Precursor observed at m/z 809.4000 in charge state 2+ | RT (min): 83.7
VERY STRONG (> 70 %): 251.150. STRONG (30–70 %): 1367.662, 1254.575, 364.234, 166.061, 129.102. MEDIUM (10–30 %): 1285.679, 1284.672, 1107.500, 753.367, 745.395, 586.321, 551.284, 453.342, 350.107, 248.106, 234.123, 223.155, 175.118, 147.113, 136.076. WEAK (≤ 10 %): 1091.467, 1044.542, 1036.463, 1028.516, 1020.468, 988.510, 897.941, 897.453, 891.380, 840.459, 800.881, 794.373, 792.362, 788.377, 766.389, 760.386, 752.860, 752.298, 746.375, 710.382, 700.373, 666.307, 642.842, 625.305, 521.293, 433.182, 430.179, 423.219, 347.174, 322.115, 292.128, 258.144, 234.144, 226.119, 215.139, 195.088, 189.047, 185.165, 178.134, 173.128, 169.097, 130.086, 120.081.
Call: IHIFAQQNDQFQ[+0.9840]K - 90%; else IHIFAQQNDQ[+0.9840]FQK - 10%
The site of the modification is ambiguous.
Elemental formula: C73H108N20O22 | Bonds covered: 9 of 12 | Source protein: Elongator complex protein 2 (ELP2, Q6IA86) | Position in protein: 187-199 | Order not shown by the fragments: Q6-N8, F11-Q12
Annotated peaks for the first candidate: 120.081 (immonium F); 129.102 (y1-H2O); 130.086 (y1-NH3); 147.113 (y1); 223.155 (a2); 251.150 (b2); 258.144 (y2-H2O); 347.174 (internal-FAQ); 364.234 (b3); 423.219 (y3); 551.284 (y4); 666.307 (y5); 752.860 (y12++); 800.881 (parent-NH3++); 891.380 (y7-NH3); 1036.463 (y8); 1107.500 (y9); 1254.575 (y10); 1367.662 (y11)

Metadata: Taxonomy: Homo sapiens. Recorded for this sample: run type: fraction series; strain: HEK293; material: cells; dose: 250 µg peptide; fraction: 06. The proteins underwent trypsin digestion. The technique used to fragment the peptides was HCD.